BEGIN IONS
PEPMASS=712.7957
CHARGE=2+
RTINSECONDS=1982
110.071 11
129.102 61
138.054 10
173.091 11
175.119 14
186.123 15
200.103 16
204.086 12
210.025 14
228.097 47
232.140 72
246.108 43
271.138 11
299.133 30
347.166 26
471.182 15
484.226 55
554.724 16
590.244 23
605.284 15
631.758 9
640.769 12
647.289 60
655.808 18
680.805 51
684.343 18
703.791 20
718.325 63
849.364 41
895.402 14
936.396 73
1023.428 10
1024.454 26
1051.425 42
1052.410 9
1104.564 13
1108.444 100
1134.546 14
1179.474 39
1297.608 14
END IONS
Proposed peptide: SGTAGDSMAYHN[Deamidated]GR (prob. 99%)
PTMs: deamidation on N12 | Calculated monoisotopic mass: 1423.5786 Da
Identified fragments: 110.07 = immonium H, 173.09 = internal TA, 175.12 = y1, 228.10 = b3-H2O, 232.14 = y2, 246.11 = b3, 299.13 = b4-H2O, 347.17 = y3, 471.18 = b6-H2O, 484.23 = y4, 554.72 = y10++, 590.24 = y11++, 631.76 = y12-H2O++, 640.77 = y12++, 647.29 = y5, 703.79 = precursor-H2O++, 718.33 = y6, 849.36 = y7, 936.40 = y8, 1051.43 = y9, 1108.44 = y10, 1179.47 = y11

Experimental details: The material is from Homo sapiens. Recorded for this sample: material: lung tissue; clinical group: lung adenocarcinoma tumor; method: nanoLC-MS/MS, Q Exactive Plus, data-dependent, label-free. Fragmentation | HCD.